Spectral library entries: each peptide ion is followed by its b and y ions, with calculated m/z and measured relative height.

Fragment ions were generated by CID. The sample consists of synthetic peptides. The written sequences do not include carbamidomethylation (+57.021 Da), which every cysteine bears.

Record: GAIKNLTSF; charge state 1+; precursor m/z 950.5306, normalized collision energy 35
354.166, 4 y3
370.245, 9 b4
467.250, 14 y4
484.288, 21 b5
581.293, 7 y5
597.372, 84 b6
698.420, 80 b7
709.388, 48 y6
785.452, 100 b8
822.472, 25 y7
893.509, 1 y8

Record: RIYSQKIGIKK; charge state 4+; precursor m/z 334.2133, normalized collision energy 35
130.102, 7 y3³⁺
138.108, 1 y2²⁺
147.113, 11 y1
149.109, 1 y4³⁺
194.650, 6 y3²⁺
217.132, 2 b3²⁺
223.160, 6 y4²⁺
229.502, 2 y6³⁺
259.485, 1 b6³⁺
260.648, 1 b4²⁺
270.192, 100 b2
272.188, 3 y7³⁺
275.208, 9 y2
279.702, 6 y5²⁺
301.199, 19 y8³⁺
316.187, 13 b8³⁺
324.677, 3 b5²⁺
343.750, 10 y6²⁺
353.882, 1 b9³⁺
355.554, 8 y9³⁺
388.292, 6 y3
388.724, 6 b6²⁺
393.248, 5 y10³⁺
396.580, 13 b10³⁺
407.779, 14 y7²⁺
433.256, 45 b3
445.266, 16 b7²⁺
445.313, 16 y4
451.295, 83 y8²⁺
473.777, 9 b8²⁺
520.288, 4 b4
530.319, 1 b9²⁺
532.827, 8 y9²⁺
558.397, 6 y5
589.369, 1 y10²⁺
594.367, 1 b10²⁺
648.346, 3 b5
686.492, 3 y6
776.441, 1 b6

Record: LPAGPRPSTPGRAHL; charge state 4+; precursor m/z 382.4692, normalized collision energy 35
132.102, 1 y1
166.105, 1 y4³⁺
170.603, 1 y3²⁺
185.112, 1 y5³⁺
211.144, 2 b2
251.145, 1 y7³⁺
269.161, 1 y2
280.156, 1 y8³⁺
282.181, 1 b3
296.682, 1 b6²⁺
312.507, 1 y9³⁺
325.690, 2 y6²⁺
339.203, 1 b4
340.198, 1 y3
345.208, 1 b7²⁺
364.540, 1 y10³⁺
376.214, 1 y7²⁺
388.724, 1 b8²⁺
396.891, 1 y11³⁺
415.899, 3 y12³⁺
420.239, 1 b13³⁺
436.255, 1 b5
439.578, 37 y13³⁺
465.925, 9 b14³⁺
468.257, 1 y9²⁺
471.928, 100 y14³⁺
487.775, 1 b10²⁺
496.299, 1 y4
516.285, 1 b11²⁺
546.307, 1 y10²⁺
553.320, 1 y5
592.357, 1 b6
594.336, 1 b12²⁺
594.833, 1 y11²⁺
623.344, 2 y12²⁺
650.373, 1 y6
658.863, 2 y13²⁺
698.384, 1 b14²⁺
751.421, 1 y7
838.453, 1 y8
877.489, 1 b9
935.506, 1 y9

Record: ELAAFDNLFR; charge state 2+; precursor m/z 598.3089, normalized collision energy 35
175.119, 2 y1
243.134, 6 b2
314.171, 7 b3
322.187, 24 y2
385.208, 7 b4
406.208, 5 y6²⁺
435.271, 7 y3
441.727, 7 y7²⁺
477.246, 20 y8²⁺
532.277, 8 b5
533.788, 3 y9²⁺
549.314, 14 y4
647.304, 6 b6
664.341, 79 y5
761.346, 1 b7
811.410, 100 y6
874.430, 5 b8
882.447, 36 y7
953.484, 31 y8
1021.499, 3 b9
1066.568, 1 y9